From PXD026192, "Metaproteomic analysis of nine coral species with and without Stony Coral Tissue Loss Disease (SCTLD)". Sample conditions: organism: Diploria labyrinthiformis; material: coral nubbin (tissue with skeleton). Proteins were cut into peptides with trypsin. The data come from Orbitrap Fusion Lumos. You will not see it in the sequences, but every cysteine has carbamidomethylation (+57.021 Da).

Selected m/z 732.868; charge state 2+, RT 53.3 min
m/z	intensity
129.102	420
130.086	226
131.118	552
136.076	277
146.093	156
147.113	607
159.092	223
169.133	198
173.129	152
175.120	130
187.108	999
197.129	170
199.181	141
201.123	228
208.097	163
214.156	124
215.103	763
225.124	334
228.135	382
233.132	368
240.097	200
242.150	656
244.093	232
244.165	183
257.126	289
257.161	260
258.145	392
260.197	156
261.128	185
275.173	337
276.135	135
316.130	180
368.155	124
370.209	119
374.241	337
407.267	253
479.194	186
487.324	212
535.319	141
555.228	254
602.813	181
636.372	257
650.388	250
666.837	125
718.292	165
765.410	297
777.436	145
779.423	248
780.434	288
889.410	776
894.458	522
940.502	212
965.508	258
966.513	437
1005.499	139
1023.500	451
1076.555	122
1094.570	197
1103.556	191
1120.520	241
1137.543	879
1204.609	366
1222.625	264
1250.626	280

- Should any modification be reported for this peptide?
  Nope.

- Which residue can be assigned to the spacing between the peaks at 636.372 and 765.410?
  Gap: 129.038 | Match: glutamate (E) | Residue mass: 129.043

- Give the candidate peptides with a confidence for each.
  DVINEEETQFLK, high

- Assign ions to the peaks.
  y1-18 129.102 | y1-17 130.086 | y1 147.113 | a2 187.108 | b2 215.103 | y2 260.197 | y3 407.267 | y4 535.319 | y5 636.372 | y11-17^2 666.837 | y6 765.410 | y7 894.458 | y8 1023.500 | y9-17 1120.520 | y9 1137.543 | y10 1250.626

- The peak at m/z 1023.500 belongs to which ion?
  The peak at m/z 1023.500 comes from y8, that is, the last 8 residues (EEETQFLK), charge 1+.